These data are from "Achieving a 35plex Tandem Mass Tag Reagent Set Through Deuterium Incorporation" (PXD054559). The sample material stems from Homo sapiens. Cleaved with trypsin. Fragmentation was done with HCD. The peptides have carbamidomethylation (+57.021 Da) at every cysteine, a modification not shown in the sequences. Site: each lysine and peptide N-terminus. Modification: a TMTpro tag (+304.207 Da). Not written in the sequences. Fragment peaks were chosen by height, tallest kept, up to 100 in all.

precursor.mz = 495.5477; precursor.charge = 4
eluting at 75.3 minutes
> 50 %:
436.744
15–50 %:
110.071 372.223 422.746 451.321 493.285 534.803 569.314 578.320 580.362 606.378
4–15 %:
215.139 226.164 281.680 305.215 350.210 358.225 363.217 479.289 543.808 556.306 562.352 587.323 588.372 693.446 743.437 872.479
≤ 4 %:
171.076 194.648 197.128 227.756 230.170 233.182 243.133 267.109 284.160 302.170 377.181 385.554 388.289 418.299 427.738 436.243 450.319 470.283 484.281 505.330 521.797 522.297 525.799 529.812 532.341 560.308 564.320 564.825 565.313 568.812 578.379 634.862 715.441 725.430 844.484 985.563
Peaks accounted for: 451.32 y1 +K; 226.16 y1^2+; 580.36 y2 +E; 693.45 y3 +L; 418.30 b1 +L; 505.33 b2 +S; 606.38 b3 +T; 743.44 b4 +H; 372.22 b4^2+; 872.48 b5 +E; 436.74 b5^2+; 985.56 b6 +L; 493.29 b6^2+; 543.81 b7^2+ +T; 587.32 b8^2+ +S; 562.35 y2-18; 281.68 y2-18^2+; 588.37 b3-18; 725.43 b4-18; 363.22 b4-18^2+; 427.74 b5-18^2+; 484.28 b6-18^2+; 534.80 b7-18^2+; 578.32 b8-18^2+; 634.86 b9-18^2+; 578.38 a3; 715.44 a4; 844.48 a5; 197.13 int(LT-18); 215.14 int(LT); 243.13 int(EL); 267.11 int(HE); 284.16 int(LTS-18); 302.17 int(LTS); 110.07 immonium H; 305.22 cleaved tag
Peptide: LSTHELTSLLEK
Assignment confidence: 99%
Modified residues: only the fixed ones | Molecular formula: C76[13C]14H153N17[15N]4O27 | Calculated mass: 1978.1596 Da | Intensity explained: 80% | Backbone bonds with an ion: 11 of 11 | Protein's organism: Homo sapiens